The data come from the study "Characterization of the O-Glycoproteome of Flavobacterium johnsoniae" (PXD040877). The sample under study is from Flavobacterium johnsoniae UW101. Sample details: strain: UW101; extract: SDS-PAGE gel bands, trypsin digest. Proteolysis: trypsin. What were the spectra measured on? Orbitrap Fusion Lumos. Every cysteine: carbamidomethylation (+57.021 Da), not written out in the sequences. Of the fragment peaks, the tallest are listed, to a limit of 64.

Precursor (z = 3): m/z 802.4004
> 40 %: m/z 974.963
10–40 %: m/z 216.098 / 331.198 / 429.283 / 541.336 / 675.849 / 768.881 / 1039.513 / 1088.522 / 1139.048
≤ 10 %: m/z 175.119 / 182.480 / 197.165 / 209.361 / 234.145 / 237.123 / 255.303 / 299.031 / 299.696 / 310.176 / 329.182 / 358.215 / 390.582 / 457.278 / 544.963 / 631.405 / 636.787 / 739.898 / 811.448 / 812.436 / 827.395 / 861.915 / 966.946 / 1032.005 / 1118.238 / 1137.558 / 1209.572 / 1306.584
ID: KTNIPEADADGRPNDFVGVYAR [strong]
Formula: C104H161N31O35
Calculated monoisotopic mass: 2404.1771 Da
Error: +0.9 ppm
Explained intensity: 58%
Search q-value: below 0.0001
Protein's organism: Flavobacterium johnsoniae
Precursor neutral mass: 2404.179 Da
Annotated peaks: y18^2+ (974.963), y12^2+ (675.849), y21^2+ (1139.048), y14^2+ (768.881), y20^2+ (1088.522), a4 (429.283), internal TN (216.098), b4 (457.278), y16^2+ (861.915), y7 (811.448), internal TNI (329.182), y1 (175.119)